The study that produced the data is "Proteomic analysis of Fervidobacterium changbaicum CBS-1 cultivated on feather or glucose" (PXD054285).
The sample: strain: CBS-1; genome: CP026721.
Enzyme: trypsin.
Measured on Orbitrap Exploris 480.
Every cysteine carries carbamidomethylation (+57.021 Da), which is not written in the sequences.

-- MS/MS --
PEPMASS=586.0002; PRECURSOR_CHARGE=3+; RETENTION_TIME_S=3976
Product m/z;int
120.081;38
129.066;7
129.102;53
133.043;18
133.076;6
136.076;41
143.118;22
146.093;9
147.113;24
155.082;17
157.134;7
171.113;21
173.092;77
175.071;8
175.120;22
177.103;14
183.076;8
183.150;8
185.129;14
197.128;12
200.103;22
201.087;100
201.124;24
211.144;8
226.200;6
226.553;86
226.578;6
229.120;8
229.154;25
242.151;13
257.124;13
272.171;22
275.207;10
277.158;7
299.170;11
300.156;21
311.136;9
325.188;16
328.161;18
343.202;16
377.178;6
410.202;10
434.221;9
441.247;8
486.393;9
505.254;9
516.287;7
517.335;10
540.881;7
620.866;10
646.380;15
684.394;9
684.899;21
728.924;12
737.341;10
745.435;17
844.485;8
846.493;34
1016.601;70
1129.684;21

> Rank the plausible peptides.
AEVAQQIGITVEELKK [firm]

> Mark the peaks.
201.087 = b(2), 173.092 = a(2), 1016.601 = y(9), 129.102 = y(1)-18, 846.493 = y(7), 147.113 = y(1), 1129.684 = y(10), 300.156 = b(3), 328.161 = internal AQQ, 646.380 = y(5), 728.924 = y(13)^2, 299.170 = internal VAQ, 275.207 = y(2), 620.866 = y(11)-17^2, 517.335 = y(4), 684.394 = y(12)-18^2, 441.247 = internal AQQI, 183.076 = b(2)-18

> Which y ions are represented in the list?
y1, y2, y4, y5, y7, y9, y10 and y13.

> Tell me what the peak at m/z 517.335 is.
m/z 517.335, ion y(4), the last 4 residues (ELKK), charge 1+.

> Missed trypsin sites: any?
1 missed, following K15.